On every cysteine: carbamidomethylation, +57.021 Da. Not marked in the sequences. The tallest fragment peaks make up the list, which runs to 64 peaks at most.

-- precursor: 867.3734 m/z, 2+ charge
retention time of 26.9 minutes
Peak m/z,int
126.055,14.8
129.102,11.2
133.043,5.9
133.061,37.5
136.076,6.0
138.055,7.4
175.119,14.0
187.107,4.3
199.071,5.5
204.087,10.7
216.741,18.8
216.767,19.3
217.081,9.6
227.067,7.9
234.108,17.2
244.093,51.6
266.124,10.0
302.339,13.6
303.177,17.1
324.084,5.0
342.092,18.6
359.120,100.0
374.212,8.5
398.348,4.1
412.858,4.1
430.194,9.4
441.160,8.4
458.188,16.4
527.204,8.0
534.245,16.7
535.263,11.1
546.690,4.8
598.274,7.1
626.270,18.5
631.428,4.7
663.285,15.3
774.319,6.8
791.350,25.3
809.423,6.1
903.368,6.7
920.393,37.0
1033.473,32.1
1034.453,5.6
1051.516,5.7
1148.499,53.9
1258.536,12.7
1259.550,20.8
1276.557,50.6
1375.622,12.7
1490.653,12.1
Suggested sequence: DQDVQDLEQECAGAR (0.99)
Modifications: only the fixed ones | Calculated mass: 1732.7322 Da | Explained intensity: 63% | Bonds covered: 12 of 14 | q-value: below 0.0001 | Neutral mass: 1732.732 Da | Residues the ladder does not order: D1-Q2, G13-A14
Fragment annotation:
| m/z | ion |
|---|---|
| 133.043 | immonium C(cam) |
| 175.119 | y(1) |
| 227.067 | b(2)-NH3 |
| 244.093 | b(2) |
| 303.177 | y(3) |
| 342.092 | b(3)-NH3 |
| 359.120 | b(3) |
| 374.212 | y(4) |
| 430.194 | a(4) |
| 441.160 | b(4)-NH3 |
| 458.188 | b(4) |
| 534.245 | y(5) |
| 663.285 | y(6) |
| 774.319 | y(7)-NH3 |
| 791.350 | y(7) |
| 903.368 | y(8)-NH3 |
| 920.393 | y(8) |
| 1033.473 | y(9) |
| 1148.499 | y(10) |
| 1276.557 | y(11) |
| 1375.622 | y(12) |
| 1490.653 | y(13) |

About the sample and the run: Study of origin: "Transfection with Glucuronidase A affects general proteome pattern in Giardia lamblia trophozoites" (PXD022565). Sample organism: Giardia duodenalis assemblage B. The sample: strain: WBC6; material: trophozoites; genotype: wild type (untransfected); medium: modified TYI-S-33. Peptides were generated by digestion with trypsin. MS/MS on Q Exactive HF, fragmentation by HCD.